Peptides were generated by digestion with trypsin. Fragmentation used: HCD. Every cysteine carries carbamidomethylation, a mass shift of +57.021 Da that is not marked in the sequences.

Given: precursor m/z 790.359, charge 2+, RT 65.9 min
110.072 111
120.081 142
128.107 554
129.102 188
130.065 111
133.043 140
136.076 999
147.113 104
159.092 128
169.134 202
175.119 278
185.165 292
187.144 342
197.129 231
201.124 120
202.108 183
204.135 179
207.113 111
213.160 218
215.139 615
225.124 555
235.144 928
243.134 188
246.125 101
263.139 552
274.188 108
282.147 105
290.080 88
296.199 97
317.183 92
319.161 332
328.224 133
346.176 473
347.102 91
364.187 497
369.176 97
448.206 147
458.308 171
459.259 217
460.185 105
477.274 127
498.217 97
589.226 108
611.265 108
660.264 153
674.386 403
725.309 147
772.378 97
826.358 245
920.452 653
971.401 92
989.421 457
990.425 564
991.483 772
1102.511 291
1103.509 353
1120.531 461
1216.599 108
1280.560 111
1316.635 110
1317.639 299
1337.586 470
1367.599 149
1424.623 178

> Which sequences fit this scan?
  [Acetyl]-LSGCEAMDSEALVR - fairly confident

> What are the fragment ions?
a1: 128.107
imm(C(cam)): 133.043
y1: 175.119
a2: 215.139
b2-H2O: 225.124
b2: 243.134
y2: 274.188
b3-H2O: 282.147
GCE internal: 347.102
y4: 458.308
b4: 460.185
b5: 589.226
b6: 660.264
y6: 674.386
y7-NH3: 772.378
y8: 920.452
y9: 991.483
y10-H2O: 1102.511
y10-NH3: 1103.509
y10: 1120.531
y11: 1280.560
y12: 1337.586
y13: 1424.623

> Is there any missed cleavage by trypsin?
Missed sites: 0.

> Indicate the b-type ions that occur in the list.
b2, b4, b5 and b6.